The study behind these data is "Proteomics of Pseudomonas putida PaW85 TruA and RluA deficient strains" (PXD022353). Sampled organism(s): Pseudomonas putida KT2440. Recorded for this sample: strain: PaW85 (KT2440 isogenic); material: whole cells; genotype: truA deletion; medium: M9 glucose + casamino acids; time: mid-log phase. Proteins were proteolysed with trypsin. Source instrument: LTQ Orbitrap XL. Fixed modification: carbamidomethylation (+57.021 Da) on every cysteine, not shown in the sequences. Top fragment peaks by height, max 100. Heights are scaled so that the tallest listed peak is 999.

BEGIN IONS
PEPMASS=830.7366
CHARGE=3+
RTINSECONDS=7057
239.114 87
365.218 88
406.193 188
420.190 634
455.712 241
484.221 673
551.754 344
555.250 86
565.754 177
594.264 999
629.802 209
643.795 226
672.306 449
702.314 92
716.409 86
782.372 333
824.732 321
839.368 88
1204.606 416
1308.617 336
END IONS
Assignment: [-17.0265]-QRGTEFHAGYGVGMGKDHTLFAK
Assignment confidence: very high, 99%
Other candidates: none found
Theoretical neutral mass: 2489.1910 Da | Precursor error: -1.2 ppm | Intensity explained: 82% | Backbone bonds with an ion: 11 of 22 | Protein: Large ribosomal subunit protein bL27 (rpmA, Q88Q09) | Species: Pseudomonas putida | Precursor neutral mass: 2489.188 Da
Interpreted peaks: y3 at 365.218 | y6 at 716.409 | y11 at 1204.606 | b5 at 555.250 | b6 at 702.314 | b7 at 839.368 | b7++ at 420.190 | b8++ at 455.712 | b9++ at 484.221 | b10++ at 565.754 | b11++ at 594.264 | b12++ at 643.795 | b13++ at 672.306 | y15-NH3++ at 782.372 | precursor-H2O+++ at 824.732 | internal HT at 239.114